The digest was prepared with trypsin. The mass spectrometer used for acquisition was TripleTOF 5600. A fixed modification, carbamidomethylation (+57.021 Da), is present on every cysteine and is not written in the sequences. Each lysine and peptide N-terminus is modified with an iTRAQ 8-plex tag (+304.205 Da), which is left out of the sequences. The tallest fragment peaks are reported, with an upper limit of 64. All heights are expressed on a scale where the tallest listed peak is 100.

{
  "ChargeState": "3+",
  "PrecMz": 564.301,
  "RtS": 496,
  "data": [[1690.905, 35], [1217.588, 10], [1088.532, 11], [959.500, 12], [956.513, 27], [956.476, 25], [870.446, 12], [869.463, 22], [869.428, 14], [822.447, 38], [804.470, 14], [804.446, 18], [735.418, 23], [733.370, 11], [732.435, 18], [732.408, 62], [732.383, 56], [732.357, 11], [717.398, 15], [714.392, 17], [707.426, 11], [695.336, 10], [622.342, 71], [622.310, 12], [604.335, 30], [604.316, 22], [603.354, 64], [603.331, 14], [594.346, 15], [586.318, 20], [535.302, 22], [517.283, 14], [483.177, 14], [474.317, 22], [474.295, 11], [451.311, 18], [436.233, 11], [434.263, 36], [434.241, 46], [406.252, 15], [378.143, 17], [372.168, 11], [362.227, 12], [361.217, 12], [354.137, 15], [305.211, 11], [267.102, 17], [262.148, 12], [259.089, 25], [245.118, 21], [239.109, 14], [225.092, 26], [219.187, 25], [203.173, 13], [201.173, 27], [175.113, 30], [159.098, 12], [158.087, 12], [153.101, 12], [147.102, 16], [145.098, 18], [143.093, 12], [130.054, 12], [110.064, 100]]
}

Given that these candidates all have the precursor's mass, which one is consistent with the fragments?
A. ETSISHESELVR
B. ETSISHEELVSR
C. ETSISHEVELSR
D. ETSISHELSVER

Which one? B, ETSISHEELVSR. The b and y ions that match come to 11 for A, 15 for B, 12 for C and 11 for D.

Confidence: secure
Fragment assignments: y2 +SR (262.148); y3 +V (361.217); y4 +L (474.295); y5 +E (603.354); y6 +E (732.383); y7 +H (869.463); y8 +S (956.476); b1 +E (434.263); b2 +T (535.302); b3 +S (622.342); b4 +I (735.418); b5 +S (822.447); b6 +H (959.500); b7 +E (1088.532); b8 +E (1217.588); y5-NH3 (586.318); y6-H2O (714.392); b2-H2O (517.283); b3-H2O (604.316); b4-H2O (717.398); b5-H2O (804.446); a1 (406.252); a3 (594.346); SHE internal (354.137); SHEE internal (483.177); tag ion (305.211)